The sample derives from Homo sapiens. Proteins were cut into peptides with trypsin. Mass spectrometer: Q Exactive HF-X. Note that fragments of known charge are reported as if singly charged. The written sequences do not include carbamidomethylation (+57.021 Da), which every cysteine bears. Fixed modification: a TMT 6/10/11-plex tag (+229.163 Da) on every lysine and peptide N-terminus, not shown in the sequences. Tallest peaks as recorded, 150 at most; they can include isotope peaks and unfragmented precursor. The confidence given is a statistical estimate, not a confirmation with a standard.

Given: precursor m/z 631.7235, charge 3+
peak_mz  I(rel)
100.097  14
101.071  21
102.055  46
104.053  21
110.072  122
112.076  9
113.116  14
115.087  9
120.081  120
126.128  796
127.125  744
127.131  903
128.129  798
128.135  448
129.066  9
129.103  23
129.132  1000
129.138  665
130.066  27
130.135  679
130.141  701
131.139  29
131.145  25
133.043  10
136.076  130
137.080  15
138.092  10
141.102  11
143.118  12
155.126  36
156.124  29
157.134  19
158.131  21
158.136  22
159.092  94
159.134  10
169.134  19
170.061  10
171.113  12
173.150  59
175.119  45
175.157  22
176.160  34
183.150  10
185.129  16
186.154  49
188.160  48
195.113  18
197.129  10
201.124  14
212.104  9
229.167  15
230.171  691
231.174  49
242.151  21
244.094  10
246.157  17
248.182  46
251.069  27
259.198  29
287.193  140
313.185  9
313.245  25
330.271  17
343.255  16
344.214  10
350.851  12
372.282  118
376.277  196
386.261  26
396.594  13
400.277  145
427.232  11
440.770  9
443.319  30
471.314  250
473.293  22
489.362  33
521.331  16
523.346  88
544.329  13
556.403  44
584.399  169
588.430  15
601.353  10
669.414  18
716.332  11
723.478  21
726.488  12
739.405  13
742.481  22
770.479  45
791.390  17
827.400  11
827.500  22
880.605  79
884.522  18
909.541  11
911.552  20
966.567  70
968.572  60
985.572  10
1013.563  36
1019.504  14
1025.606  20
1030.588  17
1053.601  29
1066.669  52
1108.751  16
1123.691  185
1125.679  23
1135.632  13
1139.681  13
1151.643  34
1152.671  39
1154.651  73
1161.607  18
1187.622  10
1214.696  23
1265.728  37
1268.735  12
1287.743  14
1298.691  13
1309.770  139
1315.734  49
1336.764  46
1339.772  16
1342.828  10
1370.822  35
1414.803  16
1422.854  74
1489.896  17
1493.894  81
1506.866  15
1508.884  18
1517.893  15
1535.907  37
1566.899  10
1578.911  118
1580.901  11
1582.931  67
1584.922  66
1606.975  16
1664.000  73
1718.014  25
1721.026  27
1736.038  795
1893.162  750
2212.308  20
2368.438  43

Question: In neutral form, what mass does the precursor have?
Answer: That works out to 1892.149 Da: (m/z − 1.00728) × 3.

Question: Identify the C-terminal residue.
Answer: It is lysine (K).

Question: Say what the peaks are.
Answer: 376.277 [y1+]; 523.346 [y2+]; 880.605 [y3+]; 1066.669 [y5+]; 1123.691 [y6+]; 1309.770 [y7+]; 1422.854 [y8+]; 1493.894 [y9+]; 1606.975 [y10+]; 287.193 [b1+]; 400.277 [b2+]; 471.314 [b3+]; 584.399 [b4+]; 770.479 [b5+]; 827.500 [b6+]; 884.522 [b7+]; 1013.563 [b8+]; 1370.822 [b9+]; 1517.893 [b10+]; 259.198 [a1+]; 372.282 [a2+]; 443.319 [a3+]; 556.403 [a4+]; 742.481 [a5+]; 985.572 [a8+]; 1342.828 [a9+]; 1489.896 [a10+]; 1893.162 [parent+]; 244.094 [int. GGE]; 544.329 [int. GEK]; 601.353 [int. GGEK]; 102.055 [E immonium]; 120.081 [F immonium]; 159.092 [W immonium]; 230.171 [cleaved tag]; 126.128 [reporter ion]; 127.125 [reporter ion]; 127.131 [reporter ion]; 128.129 [reporter ion]; 128.135 [reporter ion]; 129.132 [reporter ion]; 129.138 [reporter ion]; 130.135 [reporter ion]; 130.141 [reporter ion]; 131.139 [reporter ion]; 131.145 [reporter ion]; 231.174 [cleaved tag iso1]

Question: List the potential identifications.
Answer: GIALWGGEKFK
Confidence: very strong, 99%

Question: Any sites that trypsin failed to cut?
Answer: The missed-cleavage count is 1, with no cut after K9.

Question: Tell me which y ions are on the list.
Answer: y1, y2, y3, y5, y6, y7, y8, y9 and y10.

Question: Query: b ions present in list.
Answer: b1, b2, b3, b4, b5, b6, b7, b8, b9 and b10.

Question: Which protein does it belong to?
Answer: Eukaryotic translation initiation factor 3 subunit B (EIF3B, P55884), residues 356 to 366.